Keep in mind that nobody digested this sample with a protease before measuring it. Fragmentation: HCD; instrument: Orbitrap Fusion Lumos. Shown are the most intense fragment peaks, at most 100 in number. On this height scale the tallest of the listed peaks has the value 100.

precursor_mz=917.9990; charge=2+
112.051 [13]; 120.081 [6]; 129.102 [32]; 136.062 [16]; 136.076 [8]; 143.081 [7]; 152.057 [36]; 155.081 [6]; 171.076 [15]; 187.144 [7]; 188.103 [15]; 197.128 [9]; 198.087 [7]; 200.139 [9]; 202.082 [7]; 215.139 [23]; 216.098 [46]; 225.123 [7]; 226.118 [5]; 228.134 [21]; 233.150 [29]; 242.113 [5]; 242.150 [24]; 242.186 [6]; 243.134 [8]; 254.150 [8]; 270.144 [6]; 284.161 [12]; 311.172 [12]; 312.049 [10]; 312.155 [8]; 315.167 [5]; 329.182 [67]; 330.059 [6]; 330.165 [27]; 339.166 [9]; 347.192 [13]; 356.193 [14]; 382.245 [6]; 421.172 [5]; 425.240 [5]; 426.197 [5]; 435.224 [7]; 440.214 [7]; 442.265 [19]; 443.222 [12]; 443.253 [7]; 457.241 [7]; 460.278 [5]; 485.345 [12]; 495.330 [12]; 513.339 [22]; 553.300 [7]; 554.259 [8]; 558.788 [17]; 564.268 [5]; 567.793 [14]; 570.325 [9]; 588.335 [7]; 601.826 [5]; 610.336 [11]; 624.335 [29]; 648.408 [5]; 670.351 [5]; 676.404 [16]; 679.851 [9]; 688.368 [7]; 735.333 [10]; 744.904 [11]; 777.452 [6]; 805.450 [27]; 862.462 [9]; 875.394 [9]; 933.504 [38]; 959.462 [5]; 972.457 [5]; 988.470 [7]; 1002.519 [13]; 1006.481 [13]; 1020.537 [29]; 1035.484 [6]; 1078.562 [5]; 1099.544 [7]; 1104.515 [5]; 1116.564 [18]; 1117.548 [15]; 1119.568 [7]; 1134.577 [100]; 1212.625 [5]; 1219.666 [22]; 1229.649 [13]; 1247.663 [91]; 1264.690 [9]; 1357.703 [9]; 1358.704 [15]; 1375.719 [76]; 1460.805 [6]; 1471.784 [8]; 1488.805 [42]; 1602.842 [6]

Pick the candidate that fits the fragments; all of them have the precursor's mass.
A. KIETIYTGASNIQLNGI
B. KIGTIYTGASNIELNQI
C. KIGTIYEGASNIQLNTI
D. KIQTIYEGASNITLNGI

(C)

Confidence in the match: 99%
Labelled peaks:
immonium Y: 136.076
NT-CO internal: 188.103
NT-H2O internal: 198.087
NI-CO internal: 200.139
SN internal: 202.082
y2-H2O: 215.139
NT internal: 216.098
NI internal: 228.134
y2: 233.150
IQ internal: 242.150
b2: 242.186
SNI internal: 315.167
y3-H2O: 329.182
y3-NH3: 330.165
y3: 347.192
NIQ internal: 356.193
b4-H2O: 382.245
YEGA internal: 421.172
GTIY internal: 435.224
y4-H2O: 442.265
SNIQ internal: 443.222
y4-NH3: 443.253
QLNT internal: 457.241
y4: 460.278
a5: 485.345
b5-H2O: 495.330
b5: 513.339
b11-H2O²⁺: 558.788
b11²⁺: 567.793
y5-H2O: 570.325
y5: 588.335
b12²⁺: 624.335
a6: 648.408
b6: 676.404
b13-NH3²⁺: 679.851
b13²⁺: 688.368
b14²⁺: 744.904
a7: 777.452
b7: 805.450
b8: 862.462
b9: 933.504
b10-H2O: 1002.519
b10: 1020.537
b11-H2O: 1116.564
b11-NH3: 1117.548
b11: 1134.577
a12: 1219.666
b12-H2O: 1229.649
b12: 1247.663
b13-H2O: 1357.703
b13-NH3: 1358.704
b13: 1375.719
a14: 1460.805
b14-NH3: 1471.784
b14: 1488.805
b15: 1602.842